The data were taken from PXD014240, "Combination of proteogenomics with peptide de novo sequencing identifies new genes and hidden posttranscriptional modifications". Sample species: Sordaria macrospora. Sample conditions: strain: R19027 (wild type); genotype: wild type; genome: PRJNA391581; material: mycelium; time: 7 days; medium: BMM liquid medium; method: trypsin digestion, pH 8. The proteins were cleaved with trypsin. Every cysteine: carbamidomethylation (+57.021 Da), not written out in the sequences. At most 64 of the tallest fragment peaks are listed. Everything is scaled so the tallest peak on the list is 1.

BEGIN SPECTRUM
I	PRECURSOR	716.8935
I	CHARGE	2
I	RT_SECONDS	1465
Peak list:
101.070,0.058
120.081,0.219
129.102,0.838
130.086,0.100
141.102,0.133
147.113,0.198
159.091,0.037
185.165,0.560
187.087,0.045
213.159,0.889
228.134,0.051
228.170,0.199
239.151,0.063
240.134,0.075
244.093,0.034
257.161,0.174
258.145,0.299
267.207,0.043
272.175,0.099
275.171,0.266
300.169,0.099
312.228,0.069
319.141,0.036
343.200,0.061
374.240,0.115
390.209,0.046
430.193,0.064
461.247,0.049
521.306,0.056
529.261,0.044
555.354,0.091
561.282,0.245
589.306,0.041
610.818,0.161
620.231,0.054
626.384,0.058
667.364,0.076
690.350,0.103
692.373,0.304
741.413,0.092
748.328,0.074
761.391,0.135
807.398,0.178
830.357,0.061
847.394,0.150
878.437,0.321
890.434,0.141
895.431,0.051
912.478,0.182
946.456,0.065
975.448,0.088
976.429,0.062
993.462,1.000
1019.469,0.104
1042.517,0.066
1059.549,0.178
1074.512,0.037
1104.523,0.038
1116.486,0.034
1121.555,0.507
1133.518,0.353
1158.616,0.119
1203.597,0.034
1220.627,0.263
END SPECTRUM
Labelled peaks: 147.113: y1 +K; 275.171: y2 +Q; 374.240: y3 +V; 521.306: y4 +F; 692.373: y6 +GN; 807.398: y7 +D; 878.437: y8 +A; 993.462: y9 +D; 1121.555: y10 +K; 561.282: y10++; 1220.627: y11 +V; 610.818: y11++; 667.364: y12++ +L; 213.159: b2 +VL; 312.228: b3 +V; 555.354: b5 +KD; 626.384: b6 +A; 741.413: b7 +D; 912.478: b9 +GN; 1059.549: b10 +F; 1158.616: b11 +V; 129.102: y1-H2O; 130.086: y1-NH3; 257.161: y2-H2O; 258.145: y2-NH3; 975.448: y9-H2O; 976.429: y9-NH3; 1104.523: y10-NH3; 1203.597: y11-NH3; 1042.517: b10-NH3; 185.165: a2; 228.134: int VQ; 228.170: int VK; 244.093: int ADG; 319.141: int GNF; 343.200: int VKD; 430.193: int KDAD; 101.070: Q immonium; 120.081: F immonium
Candidate: VLVKDADGNFVQK
Assignment confidence: 0.99
Other possibilities: none
Modified residues: none | Formula: C64H105N17O20 | Calculated mass: 1431.7722 Da | Precursor error: +0.2 ppm | Explained intensity: 80% | Backbone bonds with an ion: 11 of 12 | From protein: aspartyl aminopeptidase (SMACR_08078, A0A8S8ZSI8) | Protein positions: 181-193 | Taxon: Sordaria macrospora | Precursor neutral mass: 1431.772 Da
Probably co-isolated: LWNEEATQASQR (2+, m/z 716.84): 300.169: b2; 390.209: y3; 461.247: y4; 589.306: y5; 690.350: y6; 761.391: y7; 890.434: y8; 1019.469: y9; 1133.518: y10